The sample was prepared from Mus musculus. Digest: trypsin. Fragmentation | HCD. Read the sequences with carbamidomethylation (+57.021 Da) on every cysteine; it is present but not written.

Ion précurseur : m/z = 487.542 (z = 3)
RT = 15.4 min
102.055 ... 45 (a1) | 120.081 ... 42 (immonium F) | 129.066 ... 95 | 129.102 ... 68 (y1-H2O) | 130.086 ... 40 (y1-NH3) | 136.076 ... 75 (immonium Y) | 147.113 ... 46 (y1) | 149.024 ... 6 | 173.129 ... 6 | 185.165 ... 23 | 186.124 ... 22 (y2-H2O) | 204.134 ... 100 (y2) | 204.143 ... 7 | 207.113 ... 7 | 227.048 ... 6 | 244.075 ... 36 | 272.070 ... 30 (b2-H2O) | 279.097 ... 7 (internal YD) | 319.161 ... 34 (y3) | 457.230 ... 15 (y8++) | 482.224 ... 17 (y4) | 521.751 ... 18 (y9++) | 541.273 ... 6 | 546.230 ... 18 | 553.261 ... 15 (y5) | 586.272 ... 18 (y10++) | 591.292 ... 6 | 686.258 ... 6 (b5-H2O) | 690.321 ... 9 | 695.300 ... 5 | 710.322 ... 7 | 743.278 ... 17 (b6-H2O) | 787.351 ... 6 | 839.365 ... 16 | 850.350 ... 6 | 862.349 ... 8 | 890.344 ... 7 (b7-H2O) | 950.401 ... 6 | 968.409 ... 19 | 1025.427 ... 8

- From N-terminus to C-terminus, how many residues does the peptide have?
  The peptide is 12 residues long.

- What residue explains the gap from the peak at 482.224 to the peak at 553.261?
  Difference 71.037, in line with alanine (A) (residue mass 71.037).

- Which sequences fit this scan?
  ECEERGFAYDGK
Match probability: 99%

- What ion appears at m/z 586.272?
  That peak, m/z 586.272, is y10++: the last 10 residues (EERGFAYDGK), charge 2+.